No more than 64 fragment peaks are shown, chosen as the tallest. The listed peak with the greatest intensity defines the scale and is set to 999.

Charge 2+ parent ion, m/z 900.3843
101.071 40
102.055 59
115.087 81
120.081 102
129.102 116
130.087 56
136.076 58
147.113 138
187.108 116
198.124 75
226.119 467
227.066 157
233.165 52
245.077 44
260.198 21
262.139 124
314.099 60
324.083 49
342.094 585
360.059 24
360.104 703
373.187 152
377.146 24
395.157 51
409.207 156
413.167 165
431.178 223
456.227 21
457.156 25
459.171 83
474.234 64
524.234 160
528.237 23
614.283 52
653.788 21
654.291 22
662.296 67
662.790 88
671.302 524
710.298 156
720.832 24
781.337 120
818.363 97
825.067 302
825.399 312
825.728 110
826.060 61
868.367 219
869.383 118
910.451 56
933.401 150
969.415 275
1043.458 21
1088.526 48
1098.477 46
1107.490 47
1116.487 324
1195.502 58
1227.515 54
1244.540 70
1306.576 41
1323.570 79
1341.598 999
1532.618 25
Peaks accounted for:
147.113	y1 +K
262.139	y2 +D
409.207	y3 +F
524.234	y4 +N(deam)
710.298	y6 +GE
781.337	y7 +A
868.367	y8 +S
969.415	y9 +T
1116.487	y10 +F
1244.540	y11 +Q
1341.598	y12 +P
671.302	y12++
720.832	y13++ +V
245.077	b2 +ED
360.104	b3 +D
459.171	b4 +V
129.102	y1-H2O
130.087	y1-NH3
1098.477	y10-H2O
1227.515	y11-NH3
1323.570	y12-H2O
662.296	y12-H2O++
662.790	y12-NH3++
227.066	b2-H2O
342.094	b3-H2O
102.055	a1
431.178	a4
198.124	internal-PQ-CO
226.119	internal-PQ
373.187	internal-PQF
474.234	internal-PQFT
101.071	Q immonium
120.081	F immonium
Top hit: EDDVPQFTSAGEN(deam)FDK 99%
Mods: deamidation on N13
Precursor mass error: +0.4 ppm
Backbone bonds with an ion: 13 of 15
Taxon: Homo sapiens
Order not fixed by the main ion series: E1-D2, G11-E12

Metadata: organism=Homo sapiens. Sample conditions: method: Q Exactive, LC-MS/MS. The enzyme used for digestion was trypsin. Ion dissociation was performed by HCD.